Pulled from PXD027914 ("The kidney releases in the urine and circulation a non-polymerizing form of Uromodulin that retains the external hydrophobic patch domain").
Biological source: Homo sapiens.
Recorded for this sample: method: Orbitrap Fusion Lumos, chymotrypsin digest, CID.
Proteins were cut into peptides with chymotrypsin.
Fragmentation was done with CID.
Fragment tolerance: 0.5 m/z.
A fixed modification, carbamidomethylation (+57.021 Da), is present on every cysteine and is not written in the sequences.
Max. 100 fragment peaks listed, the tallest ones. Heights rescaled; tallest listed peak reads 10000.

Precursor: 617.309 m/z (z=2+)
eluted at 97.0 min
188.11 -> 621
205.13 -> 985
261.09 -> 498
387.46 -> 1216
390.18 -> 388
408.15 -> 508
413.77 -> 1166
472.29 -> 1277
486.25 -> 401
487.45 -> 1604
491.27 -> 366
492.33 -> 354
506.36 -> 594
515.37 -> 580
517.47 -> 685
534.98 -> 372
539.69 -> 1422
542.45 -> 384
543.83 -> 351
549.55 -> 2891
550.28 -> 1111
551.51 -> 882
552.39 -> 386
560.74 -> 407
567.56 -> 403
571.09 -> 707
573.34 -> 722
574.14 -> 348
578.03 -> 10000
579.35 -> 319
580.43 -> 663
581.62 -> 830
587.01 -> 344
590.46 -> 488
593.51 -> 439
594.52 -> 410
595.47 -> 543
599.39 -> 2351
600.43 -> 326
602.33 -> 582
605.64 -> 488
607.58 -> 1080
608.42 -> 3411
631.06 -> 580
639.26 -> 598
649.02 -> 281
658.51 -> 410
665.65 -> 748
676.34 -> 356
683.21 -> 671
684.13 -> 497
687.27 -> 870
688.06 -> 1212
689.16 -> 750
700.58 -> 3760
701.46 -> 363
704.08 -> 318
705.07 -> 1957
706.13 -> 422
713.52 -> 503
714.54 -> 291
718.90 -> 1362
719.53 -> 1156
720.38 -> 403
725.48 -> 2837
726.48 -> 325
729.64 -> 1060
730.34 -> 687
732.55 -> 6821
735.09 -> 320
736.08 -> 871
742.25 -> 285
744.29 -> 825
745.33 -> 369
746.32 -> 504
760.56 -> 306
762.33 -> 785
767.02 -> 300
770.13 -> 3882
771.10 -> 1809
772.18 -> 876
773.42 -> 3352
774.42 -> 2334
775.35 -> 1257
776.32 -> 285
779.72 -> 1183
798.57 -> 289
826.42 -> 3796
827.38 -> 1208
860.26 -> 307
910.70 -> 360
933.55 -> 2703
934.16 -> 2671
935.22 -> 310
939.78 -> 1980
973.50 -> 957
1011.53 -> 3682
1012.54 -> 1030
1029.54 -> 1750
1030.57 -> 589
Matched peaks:
* 205.13 = y1 +W
* 472.29 = y4 +PGI
* 573.34 = y5 +T
* 729.64 = y6 +R
* 826.42 = y7 +P
* 413.77 = y7 2+
* 973.50 = y8 +F
* 261.09 = b2 +EM
* 408.15 = b3 +F
* 762.33 = b6 +PRT
* 1029.54 = b9 +PGI
* 390.18 = b3-H2O
* 744.29 = b6-H2O
* 1011.53 = b9-H2O
* 487.45 = y8 2+ or b4-H2O
* 608.42 = precursor-H2O 2+
* 827.38 = y7 iso1
* 1030.57 = b9 iso1
Ranked matches:
1. EMFPRTPGIW (confidence 99%)
PTMs: none | Intensity explained: 22% | Cleavages seen: 6 of 9 | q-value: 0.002 | Protein match: Ceruloplasmin (CP, P00450) | Protein positions: 1027-1036 | Precursor neutral mass: 1232.603 Da | Residues whose order the peaks leave open: E1-M2, P7-I9